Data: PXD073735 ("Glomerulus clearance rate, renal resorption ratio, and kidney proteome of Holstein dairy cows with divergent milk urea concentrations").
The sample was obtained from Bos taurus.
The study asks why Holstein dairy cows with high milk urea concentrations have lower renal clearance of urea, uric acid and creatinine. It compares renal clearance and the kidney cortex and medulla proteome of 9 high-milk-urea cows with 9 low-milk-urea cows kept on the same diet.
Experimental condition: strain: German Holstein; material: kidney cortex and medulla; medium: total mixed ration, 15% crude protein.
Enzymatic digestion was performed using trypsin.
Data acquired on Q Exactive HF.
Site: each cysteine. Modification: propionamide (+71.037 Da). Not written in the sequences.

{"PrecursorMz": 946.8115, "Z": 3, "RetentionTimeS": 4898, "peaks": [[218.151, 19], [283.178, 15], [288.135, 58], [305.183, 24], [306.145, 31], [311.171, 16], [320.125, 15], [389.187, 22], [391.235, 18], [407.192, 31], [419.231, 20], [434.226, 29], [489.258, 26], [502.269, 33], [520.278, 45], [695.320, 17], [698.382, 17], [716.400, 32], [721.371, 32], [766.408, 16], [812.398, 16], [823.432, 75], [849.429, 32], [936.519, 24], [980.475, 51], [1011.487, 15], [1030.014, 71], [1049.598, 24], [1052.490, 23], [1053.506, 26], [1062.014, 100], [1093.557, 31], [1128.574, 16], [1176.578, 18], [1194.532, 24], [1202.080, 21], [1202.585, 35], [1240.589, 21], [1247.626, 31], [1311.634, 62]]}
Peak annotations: 1062.014 y21^2, 1030.014 y21-CH4SO^2, 1311.634 y12, 288.135 b3-H2O, 980.475 y9, 520.278 b5, 1202.585 y24-NH3^2 iso1, 502.269 b5-H2O, 849.429 y8, 716.400 b7, 721.371 y7, 1093.557 y10, 1247.626 y12-CH4SO, 306.145 b3, 434.226 y4, 1053.506 y21-NH3^2, 305.183 y3, 1240.589 y11, 1202.080 y24-NH3^2, 419.231 b4, 218.151 y2, 391.235 a4, 698.382 b7-H2O, 311.171 VPGG internal
Sequence: ASFITPVPGGVGPM(ox)TVAM(ox)LMQSTVESAK
Match probability: 0.90
Close rivals: none found
PTMs: oxidation on M14 and oxidation on M18 | Chemical formula: C123H204N30O40S3 | Precursor error: +4.0 ppm | Share of listed intensity explained: 69% | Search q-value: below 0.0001 | Protein: C-1-tetrahydrofolate synthase, cytoplasmic (MTHFD1, A4FUD0) | Organism: Bos taurus | Measured neutral mass: 2837.413 Da | Stretches of unproven order: A1-F3, P6-V7, P8-V16, S22-V24, A27-K28